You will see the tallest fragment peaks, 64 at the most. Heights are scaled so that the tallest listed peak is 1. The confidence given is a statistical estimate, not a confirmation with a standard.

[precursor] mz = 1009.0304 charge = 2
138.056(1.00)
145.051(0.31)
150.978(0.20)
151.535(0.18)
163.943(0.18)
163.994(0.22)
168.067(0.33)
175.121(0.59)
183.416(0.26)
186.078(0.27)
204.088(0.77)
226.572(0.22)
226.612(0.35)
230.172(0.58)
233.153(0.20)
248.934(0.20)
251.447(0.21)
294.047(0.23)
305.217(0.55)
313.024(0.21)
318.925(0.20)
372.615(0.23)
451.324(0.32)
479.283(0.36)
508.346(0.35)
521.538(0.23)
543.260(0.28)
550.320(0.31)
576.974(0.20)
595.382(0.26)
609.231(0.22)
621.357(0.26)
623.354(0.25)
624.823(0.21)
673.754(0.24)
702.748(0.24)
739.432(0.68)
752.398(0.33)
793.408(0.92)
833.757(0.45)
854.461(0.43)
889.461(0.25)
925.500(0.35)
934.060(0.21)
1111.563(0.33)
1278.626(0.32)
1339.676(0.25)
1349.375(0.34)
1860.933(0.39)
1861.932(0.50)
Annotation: y(1) +K[TMTpro] = 451.32, y(2) +G = 508.35, y(3) +S = 595.38, y(5) +GS = 739.43, y(6) +D = 854.46, y(7) +A = 925.50, y(9) +GE = 1111.56, y(11) +DI = 1339.68, b(2) +[TMTpro]-SS = 479.28, b(3) +A = 550.32, b(4) +A = 621.36, b(6) +GD = 793.41, b(11) = 1278.63, intact tag = 305.22
Leading candidate: [TMTpro]-SSAAGDIGEADGSSGK[TMTpro], near certain, 99%
Modifications: a TMTpro tag on the N-terminus and a TMTpro tag on K16
Share of listed intensity explained: 34%
Backbone bonds with an ion: 12 of 15
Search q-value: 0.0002

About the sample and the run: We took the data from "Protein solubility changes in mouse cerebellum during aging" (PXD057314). Organism: Mus musculus. The proteins were cleaved with trypsin. Instrument and fragmentation method: Orbitrap Exploris 480, HCD.